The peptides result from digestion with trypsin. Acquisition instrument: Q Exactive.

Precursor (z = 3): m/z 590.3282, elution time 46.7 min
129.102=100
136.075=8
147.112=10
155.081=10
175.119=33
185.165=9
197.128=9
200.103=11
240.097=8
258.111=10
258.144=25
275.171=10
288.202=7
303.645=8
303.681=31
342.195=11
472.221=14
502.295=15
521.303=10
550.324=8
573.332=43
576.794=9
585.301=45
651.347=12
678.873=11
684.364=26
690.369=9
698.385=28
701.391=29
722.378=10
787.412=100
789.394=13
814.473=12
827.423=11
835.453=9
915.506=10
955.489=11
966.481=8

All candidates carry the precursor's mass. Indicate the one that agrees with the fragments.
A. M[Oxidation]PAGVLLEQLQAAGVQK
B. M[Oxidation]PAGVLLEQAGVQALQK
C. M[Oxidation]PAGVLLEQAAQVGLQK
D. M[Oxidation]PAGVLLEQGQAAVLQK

A, M[Oxidation]PAGVLLEQLQAAGVQK.

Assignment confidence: secure, 99%
Fragment assignments: 129.102 -> y1-H2O+; 585.301 -> b6+; 573.332 -> y6+; 701.391 -> y7+; 698.385 -> b7+; 684.364 -> y7-NH3+; 258.144 -> y2-NH3+; 502.295 -> y5+; 472.221 -> b5+; 814.473 -> y8+; 827.423 -> b8+; 955.489 -> b9+; 200.103 -> AAG internal; 275.171 -> y2+; 147.112 -> y1+; 521.303 -> b6-CH4SO+